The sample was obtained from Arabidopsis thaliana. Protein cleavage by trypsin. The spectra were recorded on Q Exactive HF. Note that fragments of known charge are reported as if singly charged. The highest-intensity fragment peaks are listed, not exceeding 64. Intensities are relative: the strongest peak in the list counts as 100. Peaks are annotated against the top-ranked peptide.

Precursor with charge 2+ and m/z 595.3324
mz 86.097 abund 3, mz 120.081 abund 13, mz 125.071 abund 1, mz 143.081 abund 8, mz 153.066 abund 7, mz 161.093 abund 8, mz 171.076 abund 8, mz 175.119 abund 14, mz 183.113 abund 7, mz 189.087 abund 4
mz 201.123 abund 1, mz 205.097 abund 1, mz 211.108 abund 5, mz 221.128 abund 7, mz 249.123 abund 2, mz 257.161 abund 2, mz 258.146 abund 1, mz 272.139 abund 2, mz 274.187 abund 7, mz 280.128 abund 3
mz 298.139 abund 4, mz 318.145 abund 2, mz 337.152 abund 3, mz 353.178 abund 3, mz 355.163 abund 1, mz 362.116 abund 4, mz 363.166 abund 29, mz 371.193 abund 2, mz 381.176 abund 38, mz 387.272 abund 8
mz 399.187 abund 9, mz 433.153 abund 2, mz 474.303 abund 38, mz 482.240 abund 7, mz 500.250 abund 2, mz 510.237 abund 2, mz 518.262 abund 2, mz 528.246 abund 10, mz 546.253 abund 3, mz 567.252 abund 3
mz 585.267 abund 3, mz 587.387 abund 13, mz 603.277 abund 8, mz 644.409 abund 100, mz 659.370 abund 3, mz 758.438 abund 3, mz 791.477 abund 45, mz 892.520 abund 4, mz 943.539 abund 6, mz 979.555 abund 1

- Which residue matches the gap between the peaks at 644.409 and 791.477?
  Peak-to-peak difference 147.068; matches phenylalanine (F), residue mass 147.068.

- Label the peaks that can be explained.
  {"y1+ +R": 175.119, "y2+ +V": 274.187, "y3+ +L": 387.272, "y4+ +S": 474.303, "y5+ +L": 587.387, "y6+ +G": 644.409, "y7+ +F": 791.477, "y8+ +T": 892.520, "y9+ +S": 979.555, "b2+ +[Gln->pyro-Glu]-QV": 211.108, "b3+ +S": 298.139, "b4+ +T": 399.187, "b5+ +F": 546.253, "b6+ +G": 603.277, "y2-NH3+": 257.161, "b3-H2O+": 280.128, "b4-H2O+": 381.176, "b5-H2O+": 528.246, "b6-H2O+": 585.267, "a2+": 183.113, "a4+": 371.193, "a5+": 518.262, "internal ST-CO": 161.093, "internal ST-H2O": 171.076, "internal ST": 189.087, "internal LS": 201.123, "internal FG": 205.097, "internal TF-CO": 221.128, "internal TF": 249.123, "internal GLS": 258.146, "imm(L/I)": 86.097, "imm(F)": 120.081}

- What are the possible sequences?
  [Gln->pyro-Glu]-QVSTFGLSLVR - almost certain, 99%

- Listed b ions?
  b2, b3, b4, b5 and b6.

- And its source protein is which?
  Phosphoenolpyruvate carboxylase 3 (PPC3, Q84VW9), residues 438 to 448 (shared; other genes: 3).

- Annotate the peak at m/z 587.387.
  Ion: y5+. m/z: 587.387. Corresponds to the last 5 residues (LSLVR), charge 1+.